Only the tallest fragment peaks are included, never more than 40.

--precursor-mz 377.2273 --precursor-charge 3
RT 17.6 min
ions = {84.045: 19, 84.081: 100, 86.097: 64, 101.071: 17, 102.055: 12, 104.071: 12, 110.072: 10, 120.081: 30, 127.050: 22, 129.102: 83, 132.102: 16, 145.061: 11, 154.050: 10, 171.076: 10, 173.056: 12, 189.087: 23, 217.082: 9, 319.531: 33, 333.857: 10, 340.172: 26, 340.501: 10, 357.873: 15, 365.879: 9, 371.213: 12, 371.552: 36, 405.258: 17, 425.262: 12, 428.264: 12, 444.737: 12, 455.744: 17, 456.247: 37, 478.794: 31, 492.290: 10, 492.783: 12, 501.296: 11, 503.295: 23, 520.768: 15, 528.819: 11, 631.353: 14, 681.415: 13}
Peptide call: KELKQSRQL (prob. 98%)
Mass error: -1.3 ppm
Matched intensity: 40%
Backbone bonds with an ion: 4 of 8
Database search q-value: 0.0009
Protein: Pumilio homolog 3 (PUM3, Q15397)
Protein's organism: Homo sapiens
Labelled peaks: E-18 immonium = 84.045, K-17 immonium = 84.081, L/I immonium = 86.097, Q immonium = 101.071, E immonium = 102.055, y1 = 132.102, precursor-17(3+) = 371.552, y7-17(2+) = 428.264, y8-18(2+) = 492.290, y8-17(2+) = 492.783, y8(2+) = 501.296, y4 = 503.295, y5 = 631.353

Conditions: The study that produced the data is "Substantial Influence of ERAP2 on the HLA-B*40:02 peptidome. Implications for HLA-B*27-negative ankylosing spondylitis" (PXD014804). Taxon: Homo sapiens. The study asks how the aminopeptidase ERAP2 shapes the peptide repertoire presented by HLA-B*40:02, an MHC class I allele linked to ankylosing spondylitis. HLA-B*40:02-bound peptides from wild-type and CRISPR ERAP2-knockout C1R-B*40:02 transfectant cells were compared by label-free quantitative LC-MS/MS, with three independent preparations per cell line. Sample conditions: strain: HMy2.C1R transfected with HLA-B*40:02; material: B lymphoblastoid cells; extract: HLA class I-bound peptides (W6/32 immunoaffinity, acid elution). Digestion enzyme: none used. Setup: Q Exactive, HCD.